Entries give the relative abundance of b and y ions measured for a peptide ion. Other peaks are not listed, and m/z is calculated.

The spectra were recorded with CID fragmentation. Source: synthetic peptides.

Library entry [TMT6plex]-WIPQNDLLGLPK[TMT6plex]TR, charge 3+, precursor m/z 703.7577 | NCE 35
365.7423 6 y4 2+
416.2495 24 b1
422.2843 3 y5 2+
450.7950 6 y6 2+
507.3371 6 y7 2+
529.3336 54 b2
563.8791 91 y8 2+
621.3926 2 y9 2+
633.4245 4 y3
678.4141 4 y10 2+
730.4773 26 y4
742.4434 1 y11 2+
754.4449 5 b4
790.9697 100 y12 2+
843.5613 2 y5
847.5117 26 y13 2+
868.4879 1 b5
900.5828 21 y6
917.5532 2 b12 2+
968.0770 4 b13 2+
983.5148 29 b6
1013.6669 8 y7
1096.5989 5 b7
1126.7510 2 y8
1209.6830 2 b8
1266.7043 4 b9
1379.7885 3 b10
1580.9321 1 y12

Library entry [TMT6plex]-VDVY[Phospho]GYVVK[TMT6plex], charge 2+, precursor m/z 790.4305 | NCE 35
329.2386 19 b1
376.2757 92 y1
444.2656 100 b2
475.3441 33 y2
519.2672 1 y6 2+
543.3340 20 b3
574.4125 15 y3
737.4759 11 y4
794.4974 4 y5
843.3851 6 b5
1006.4484 68 b6
1037.5270 21 y6
1105.5168 38 b7
1136.5955 61 y7
1204.5852 76 b8
1251.6223 34 y8

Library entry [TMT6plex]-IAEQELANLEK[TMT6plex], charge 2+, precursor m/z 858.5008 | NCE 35
343.2543 50 b1
376.2757 79 y1
414.2914 35 b2
505.3183 60 y2
543.3340 73 b3
587.3375 1 y8 2+
618.4024 42 y3
651.8588 3 y9 2+
671.3926 47 b4
732.4453 79 y4
800.4351 100 b5
803.4824 93 y5
913.5192 74 b6
916.5665 76 y6
984.5563 68 b7
1045.6091 48 y7
1098.5992 47 b8
1173.6677 62 y8
1211.6833 37 b9
1302.7102 35 y9
1340.7260 71 b10
1373.7474 95 y10

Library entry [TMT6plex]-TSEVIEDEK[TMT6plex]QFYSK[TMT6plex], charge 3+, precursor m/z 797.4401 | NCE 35
313.6892 1 y3 2+
331.2179 4 b1
376.2757 13 y1
418.2499 3 b2
463.3078 15 y2
547.2925 18 b3
626.3711 17 y3
629.8817 41 y6 2+
646.3609 13 b4
694.4030 100 y7 2+
745.4111 25 b9 2+
751.9164 28 y8 2+
759.4450 9 b5
773.4395 18 y4
809.4404 21 b10 2+
816.4377 9 y9 2+
872.9797 14 y10 2+
882.9746 22 b11 2+
888.4876 15 b6
901.4981 12 y5
922.5139 15 y11 2+
964.5063 20 b12 2+
987.0352 6 y12 2+
1003.5145 69 b7
1008.0223 9 b13 2+
1030.5513 18 y13 2+
1132.5571 14 b8
1387.7986 2 y7

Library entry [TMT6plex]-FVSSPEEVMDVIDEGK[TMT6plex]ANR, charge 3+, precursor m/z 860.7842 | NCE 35
359.2321 2 y4 2+
360.1990 4 y3
377.2386 18 b1
387.7428 26 y5 2+
452.2641 53 y6 2+
476.3070 18 b2
509.7776 8 y7 2+
563.3391 14 b3
566.3196 7 y8 2+
615.8538 100 y9 2+
650.3711 31 b4
673.3673 10 y10 2+
717.4569 5 y4
738.8875 10 y11 2+
747.4238 7 b5
774.4783 18 y5
788.4218 28 y12 2+
852.9431 4 y13 2+
876.4664 18 b6
903.5209 25 y6
917.4644 3 y14 2+
965.9907 34 y15 2+
1005.5090 33 b7
1009.5067 12 y16 2+
1018.5479 25 y7
1053.0227 31 y17 2+
1102.5570 42 y18 2+
1104.5775 17 b8
1111.0768 9 b16 2+
1131.6320 22 y8
1146.5953 7 b17 2+
1203.6168 34 b18 2+
1230.7003 8 y9
1235.6179 4 b9
1345.7273 9 y10
1350.6449 31 b10
1449.7133 4 b11
1476.7678 5 y11
1562.7974 5 b12
1575.8362 2 y12
1677.8243 19 b13
1806.8669 3 b14